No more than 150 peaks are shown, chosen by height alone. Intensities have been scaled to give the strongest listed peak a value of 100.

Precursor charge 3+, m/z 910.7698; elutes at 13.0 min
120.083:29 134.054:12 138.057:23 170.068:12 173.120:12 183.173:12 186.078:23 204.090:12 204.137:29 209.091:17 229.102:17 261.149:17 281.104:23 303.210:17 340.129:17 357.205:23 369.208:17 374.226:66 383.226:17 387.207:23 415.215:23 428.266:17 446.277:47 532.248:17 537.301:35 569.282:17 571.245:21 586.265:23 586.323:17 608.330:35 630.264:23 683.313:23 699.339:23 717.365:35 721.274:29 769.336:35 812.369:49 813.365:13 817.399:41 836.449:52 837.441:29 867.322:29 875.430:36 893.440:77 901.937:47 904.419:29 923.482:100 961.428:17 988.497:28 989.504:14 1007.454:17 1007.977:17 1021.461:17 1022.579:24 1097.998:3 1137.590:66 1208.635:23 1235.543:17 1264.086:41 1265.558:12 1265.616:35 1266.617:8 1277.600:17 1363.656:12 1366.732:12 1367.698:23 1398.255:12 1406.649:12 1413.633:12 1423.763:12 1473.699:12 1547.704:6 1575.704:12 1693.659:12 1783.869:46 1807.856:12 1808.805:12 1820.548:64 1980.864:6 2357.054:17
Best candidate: ISSINAMSALC[+57.0215]ESTGADVSEVAYAVGK - high
Mods: carbamidomethylation on C11; Monoisotopic mass: 2729.2888 Da; Error: -0.4 ppm; Explained intensity: 32%; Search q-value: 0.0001; Order not fixed by the main ion series: I1-A6, S8-A9, C11-E12, S13-T14, D17-V18, E20-V21, A24-V25, G26-K27
Ions assigned:
204.137 → y2
383.226 → b4-H2O
537.301 → y5
569.282 → y11^2+
586.323 → b6
608.330 → y6
699.339 → b7-H2O
717.365 → b7
836.449 → y8
875.430 → b9
923.482 → y9
988.497 → b10
989.504 → b10 M+1
1137.590 → y11
1208.635 → y12
1265.616 → y13
1266.617 → y13 M+1
1277.600 → b12
1575.704 → b16-H2O
1807.856 → b18
2357.054 → b23

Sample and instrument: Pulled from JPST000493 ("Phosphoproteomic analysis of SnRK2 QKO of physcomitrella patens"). Conditions of this sample: organism: Physcomitrella patens. Proteins were cut into peptides with trypsin. The experiment used TripleTOF 5600 as its mass spectrometer.